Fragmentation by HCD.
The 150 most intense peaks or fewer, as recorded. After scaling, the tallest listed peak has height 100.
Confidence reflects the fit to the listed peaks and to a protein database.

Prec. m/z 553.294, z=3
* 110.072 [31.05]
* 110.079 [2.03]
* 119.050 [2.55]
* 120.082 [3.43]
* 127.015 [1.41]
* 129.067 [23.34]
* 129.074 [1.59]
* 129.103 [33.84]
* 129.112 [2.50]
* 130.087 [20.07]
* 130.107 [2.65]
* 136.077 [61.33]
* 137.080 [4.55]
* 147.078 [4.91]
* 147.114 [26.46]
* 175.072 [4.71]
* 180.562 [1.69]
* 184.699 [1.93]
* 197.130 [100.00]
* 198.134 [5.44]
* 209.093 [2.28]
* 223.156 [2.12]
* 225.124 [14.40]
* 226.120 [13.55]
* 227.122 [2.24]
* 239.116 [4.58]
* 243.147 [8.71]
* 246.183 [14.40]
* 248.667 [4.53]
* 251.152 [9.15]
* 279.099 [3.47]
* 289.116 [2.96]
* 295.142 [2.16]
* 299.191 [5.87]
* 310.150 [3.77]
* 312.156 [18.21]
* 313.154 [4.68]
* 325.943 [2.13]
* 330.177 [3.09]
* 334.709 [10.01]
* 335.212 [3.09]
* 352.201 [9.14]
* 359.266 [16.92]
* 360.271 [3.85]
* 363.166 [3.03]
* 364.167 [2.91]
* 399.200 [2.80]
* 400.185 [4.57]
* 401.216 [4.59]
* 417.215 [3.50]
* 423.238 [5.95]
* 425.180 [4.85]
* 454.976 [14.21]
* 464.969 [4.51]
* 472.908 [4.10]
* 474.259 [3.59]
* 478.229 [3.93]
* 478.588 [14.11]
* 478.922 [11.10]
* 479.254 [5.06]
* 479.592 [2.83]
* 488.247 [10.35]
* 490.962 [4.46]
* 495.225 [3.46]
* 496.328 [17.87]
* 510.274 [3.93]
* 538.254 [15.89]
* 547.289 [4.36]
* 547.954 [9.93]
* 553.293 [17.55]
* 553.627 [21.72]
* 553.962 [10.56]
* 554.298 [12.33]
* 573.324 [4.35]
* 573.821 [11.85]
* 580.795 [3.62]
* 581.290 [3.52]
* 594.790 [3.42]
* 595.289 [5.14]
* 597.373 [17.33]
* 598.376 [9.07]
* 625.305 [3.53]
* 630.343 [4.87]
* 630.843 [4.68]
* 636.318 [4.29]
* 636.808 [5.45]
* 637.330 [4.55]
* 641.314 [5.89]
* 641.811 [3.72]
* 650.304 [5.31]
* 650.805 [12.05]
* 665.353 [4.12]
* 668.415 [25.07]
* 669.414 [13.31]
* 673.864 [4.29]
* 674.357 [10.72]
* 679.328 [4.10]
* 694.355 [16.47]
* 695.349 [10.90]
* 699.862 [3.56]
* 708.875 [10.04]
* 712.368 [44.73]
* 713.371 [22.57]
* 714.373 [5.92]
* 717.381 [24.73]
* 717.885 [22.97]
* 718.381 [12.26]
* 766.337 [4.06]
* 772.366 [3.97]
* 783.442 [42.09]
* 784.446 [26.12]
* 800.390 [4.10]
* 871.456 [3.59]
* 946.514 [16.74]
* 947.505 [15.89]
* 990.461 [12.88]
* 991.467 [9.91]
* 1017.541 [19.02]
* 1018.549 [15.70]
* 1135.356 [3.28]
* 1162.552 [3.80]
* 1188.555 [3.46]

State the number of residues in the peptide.
The peptide has 14 residues.

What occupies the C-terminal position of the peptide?
The residue is lysine (K).

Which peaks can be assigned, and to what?
110.07: Imm-H, 129.10: y1-H2O+, 130.09: y1-NH3+, 130.11: y1-H2O+ isotope, 136.08: Imm-Y, 137.08: Imm-Y isotope, 147.11: y1+, 223.16: internal-HL-CO, 239.12: internal-TH, 246.18: y2+, 248.67: y4++, 251.15: internal-HL, 279.10: internal-YD, 299.19: y5++, 310.15: internal-ATH, 334.71: y6++, 335.21: y6++ isotope, 352.20: internal-THL, 359.27: y3+, 360.27: y3+ isotope, 423.24: internal-ATHL, 425.18: internal-DATH, 478.23: internal-KAYD, 496.33: y4+, 547.29: precursor-H2O+++, 573.32: y10++, 597.37: y5+, 598.38: y5+ isotope, 641.31: b11-H2O++, 641.81: b11-H2O++ isotope, 650.30: b11++, 668.42: y6+, 669.41: y6+ isotope, 695.35: b6-NH3+, 712.37: b6+, 713.37: b6+ isotope, 714.37: b6+ 2nd isotope, 783.44: y7+, 784.45: y7+ isotope, 946.51: y8+, 990.46: b8+, 991.47: b8+ isotope, 1017.54: y9+, 1018.55: y9+ isotope, 1162.55: b10+

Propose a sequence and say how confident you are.
[Gln->pyro-Glu]-QSKWKAYDATHLVK
Confidence: probable

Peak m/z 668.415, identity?
Ion y6+ is the peak at m/z 668.415: the last 6 residues (ATHLVK), charge 1+.

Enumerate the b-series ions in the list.
b6, b8, b10 and b11.

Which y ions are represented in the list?
y1, y2, y3, y4, y5, y6, y7, y8, y9 and y10.